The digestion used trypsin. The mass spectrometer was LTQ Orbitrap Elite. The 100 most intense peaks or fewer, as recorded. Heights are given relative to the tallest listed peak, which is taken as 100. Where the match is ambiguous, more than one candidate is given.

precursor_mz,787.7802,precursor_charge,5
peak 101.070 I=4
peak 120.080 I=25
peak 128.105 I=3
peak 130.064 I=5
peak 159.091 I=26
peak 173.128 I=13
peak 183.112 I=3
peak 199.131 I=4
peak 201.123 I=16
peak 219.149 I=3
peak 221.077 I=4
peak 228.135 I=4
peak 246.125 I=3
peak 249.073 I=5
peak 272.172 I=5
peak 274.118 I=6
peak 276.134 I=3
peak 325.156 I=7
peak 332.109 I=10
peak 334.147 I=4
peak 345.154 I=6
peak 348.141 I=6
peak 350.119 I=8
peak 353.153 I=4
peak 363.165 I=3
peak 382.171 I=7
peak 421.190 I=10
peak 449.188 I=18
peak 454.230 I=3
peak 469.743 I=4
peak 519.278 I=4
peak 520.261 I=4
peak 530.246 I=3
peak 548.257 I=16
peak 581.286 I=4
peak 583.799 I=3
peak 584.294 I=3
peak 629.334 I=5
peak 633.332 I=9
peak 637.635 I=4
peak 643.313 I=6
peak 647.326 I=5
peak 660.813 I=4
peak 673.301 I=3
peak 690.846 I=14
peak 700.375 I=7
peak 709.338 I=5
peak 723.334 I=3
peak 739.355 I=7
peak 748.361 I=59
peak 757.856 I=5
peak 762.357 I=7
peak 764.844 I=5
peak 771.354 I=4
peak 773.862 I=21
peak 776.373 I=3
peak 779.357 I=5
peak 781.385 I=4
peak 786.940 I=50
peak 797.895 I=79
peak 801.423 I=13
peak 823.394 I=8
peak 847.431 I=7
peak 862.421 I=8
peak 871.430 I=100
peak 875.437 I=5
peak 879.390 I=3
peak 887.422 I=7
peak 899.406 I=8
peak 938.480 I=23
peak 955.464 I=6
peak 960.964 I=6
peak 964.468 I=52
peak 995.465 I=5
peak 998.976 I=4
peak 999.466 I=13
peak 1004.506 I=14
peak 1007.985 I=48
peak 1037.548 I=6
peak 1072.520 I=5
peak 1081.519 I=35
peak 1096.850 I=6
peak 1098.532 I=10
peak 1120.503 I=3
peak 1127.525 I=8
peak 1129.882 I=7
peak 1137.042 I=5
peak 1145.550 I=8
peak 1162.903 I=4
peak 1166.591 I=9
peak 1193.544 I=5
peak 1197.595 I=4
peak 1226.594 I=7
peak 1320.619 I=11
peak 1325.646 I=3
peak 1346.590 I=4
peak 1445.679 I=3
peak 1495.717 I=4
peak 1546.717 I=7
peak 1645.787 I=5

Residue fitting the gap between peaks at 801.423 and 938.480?
A difference of 137.057 is observed; it matches histidine (H), residue mass 137.059.

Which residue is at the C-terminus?
Residue: arginine (R).

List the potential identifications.
VTC[Methylthio]VVVDISKDDPEVQFSWFVDDVEVHTAQTQPR [0.99]

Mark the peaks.
871.43 (y15++) | 797.90 (y14++) | 748.36 (y13++) | 964.47 (y16++) | 1007.99 (y17++) | 1081.52 (y18++) | 159.09 (immonium W) | 120.08 (immonium F) | 938.48 (y8+) | 773.86 (b14++) | 449.19 (b4+) | 201.12 (b2+) | 548.26 (b5+) | 690.85 (y12++) | 801.42 (y7+) | 999.47 (y17-NH3++) | 173.13 (a2+) | 1320.62 (b12+) | 332.11 (b3-H2O+) | 421.19 (a4+) | 1166.59 (y10+) | 633.33 (y11++) | 350.12 (b3+) | 862.42 (y15-H2O++) | 1145.55 (y19++) | 823.39 (b15++) | 887.42 (b16++) | 762.36 (b7+) | 700.38 (y6+) | 739.36 (y13-H2O++) | 1129.88 (y29+++) | 1546.72 (b14+) | 1096.85 (y28+++) | 1037.55 (y9+) | 643.31 (y16+++) | 955.46 (y16-H2O++) | 960.96 (b17++) | 274.12 (SW internal) | 345.15 (QFS-H2O internal) | 348.14 (C[Methylthio]VV internal) | 1137.04 (y19-NH3++) | 249.07 (C[Methylthio]V internal) | 629.33 (y5+) | 995.47 (b18-H2O++) | 647.33 (b6+) | 1645.79 (b15+) | 875.44 (b8+) | 1072.52 (y18-H2O++) | 709.34 (b13++) | 272.17 (y2+) | 228.14 (VQ internal) | 469.74 (y8++) | 581.29 (y15+++) | 221.08 (C[Methylthio]V-CO internal) | 520.26 (a5+) | 101.07 (immonium Q) | 519.28 (y9++) | 1495.72 (y13+) | 1162.90 (y30+++) | 660.81 (b12++) | 998.98 (y17-H2O++) | 246.13 (SW-CO internal) | 454.23 (PEVQ internal) | 183.11 (b2-H2O+) | 363.17 (QFS internal) | 583.80 (y10++) | 276.13 (QF internal) | 530.25 (b5-H2O+)

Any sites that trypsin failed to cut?
1; cleavage was missed after K10.

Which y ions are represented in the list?
y2, y5, y6, y7, y8, y9, y10, y11, y12, y13, y14, y15, y16, y17, y18, y19, y28, y29 and y30.

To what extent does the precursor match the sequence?
Theoretical m/z 787.7783; mass error +2.4 ppm.